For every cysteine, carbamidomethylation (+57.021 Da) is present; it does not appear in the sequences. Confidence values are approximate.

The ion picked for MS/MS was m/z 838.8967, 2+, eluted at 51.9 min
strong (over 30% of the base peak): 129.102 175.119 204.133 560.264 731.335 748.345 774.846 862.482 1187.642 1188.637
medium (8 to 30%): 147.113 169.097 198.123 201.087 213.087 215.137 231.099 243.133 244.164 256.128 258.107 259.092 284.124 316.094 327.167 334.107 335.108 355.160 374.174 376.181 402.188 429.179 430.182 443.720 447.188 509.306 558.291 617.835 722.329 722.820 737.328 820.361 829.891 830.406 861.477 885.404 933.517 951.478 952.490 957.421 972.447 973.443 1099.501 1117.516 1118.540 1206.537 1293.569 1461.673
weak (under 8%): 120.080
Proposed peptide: KSPASSFSHSTPSGN[Deamidated]GK
P(correct): 98%
PTMs: deamidation on N15 | Elemental formula: C70H109N21O27 | Calculated monoisotopic mass: 1675.7802 Da | Mass error: -0.8 ppm | Matched intensity: 49% | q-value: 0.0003 | Neutral mass: 1675.779 Da
Interpreted peaks: y1 at 147.11 | y2 at 204.13 | y4 at 376.18 | y6 at 560.26 | y8 at 748.35 | y9 at 885.40 | y10 at 972.45 | y12 at 1206.54 | y13 at 1293.57 | y15 at 1461.67 | y15^2 at 731.34 | y16^2 at 774.85 | b6 at 558.29 | b11 at 1117.52 | b15^2 at 737.33 | y1-H2O at 129.10 | y15-H2O^2 at 722.33 | y15-NH3^2 at 722.82 | b2-H2O at 198.12 | b11-H2O at 1099.50 | p-H2O^2 at 829.89 | int(SPA) at 256.13 | Imm-F at 120.08 | y10 M+1 at 973.44

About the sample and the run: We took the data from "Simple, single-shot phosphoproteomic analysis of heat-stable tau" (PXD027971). Species in the dataset: Macaca mulatta and Rattus norvegicus. Recorded for this sample: material: dorsolateral prefrontal cortex; time: 15.5 years of age; age group: young; extract: heat-stable fraction, total lysate (unenriched). Cleaved with trypsin. Data were collected on Q Exactive.